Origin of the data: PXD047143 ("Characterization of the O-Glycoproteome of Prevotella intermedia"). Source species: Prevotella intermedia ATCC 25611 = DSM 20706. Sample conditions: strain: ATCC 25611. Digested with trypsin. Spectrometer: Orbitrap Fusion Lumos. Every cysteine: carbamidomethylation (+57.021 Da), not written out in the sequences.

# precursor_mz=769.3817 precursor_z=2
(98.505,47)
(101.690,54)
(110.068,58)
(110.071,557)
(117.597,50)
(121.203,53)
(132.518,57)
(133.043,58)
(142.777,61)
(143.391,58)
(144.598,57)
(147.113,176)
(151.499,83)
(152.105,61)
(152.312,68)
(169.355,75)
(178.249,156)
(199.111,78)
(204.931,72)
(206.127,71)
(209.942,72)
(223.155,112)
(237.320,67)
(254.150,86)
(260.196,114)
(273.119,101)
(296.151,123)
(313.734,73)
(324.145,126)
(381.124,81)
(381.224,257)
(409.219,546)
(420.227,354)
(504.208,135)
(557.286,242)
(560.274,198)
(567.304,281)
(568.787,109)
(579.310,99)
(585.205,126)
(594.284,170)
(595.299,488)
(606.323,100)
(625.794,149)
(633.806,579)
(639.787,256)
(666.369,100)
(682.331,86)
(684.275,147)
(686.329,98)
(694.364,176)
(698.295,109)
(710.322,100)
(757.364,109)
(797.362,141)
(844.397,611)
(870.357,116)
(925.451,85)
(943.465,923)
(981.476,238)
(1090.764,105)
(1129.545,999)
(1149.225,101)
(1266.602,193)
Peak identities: y9 = 1129.545, y8 = 943.465, y7 = 844.397, y10^2 = 633.806, imm(H) = 110.071, b4 = 409.219, b5 = 595.299, y3 = 420.227, a5 = 567.304, a4 = 381.224, b11^2 = 639.787, y4 = 557.286, b9 = 981.476, y10 = 1266.602, b6 = 694.364, y1 = 147.113, internal HW = 324.145, internal HW-28 = 296.151, y2 = 260.196, y6 = 757.364, a6 = 666.369, y5 = 686.329, b3-18 = 254.150, y8-18 = 925.451, imm(C(cam)) = 133.043
Peptide call: GTLHWVSAEHCLK
P(correct): 0.99
Mods: only the fixed ones | Formula: C68H104N20O19S | Mass error: -1.2 ppm | Bond coverage: 10 of 12 | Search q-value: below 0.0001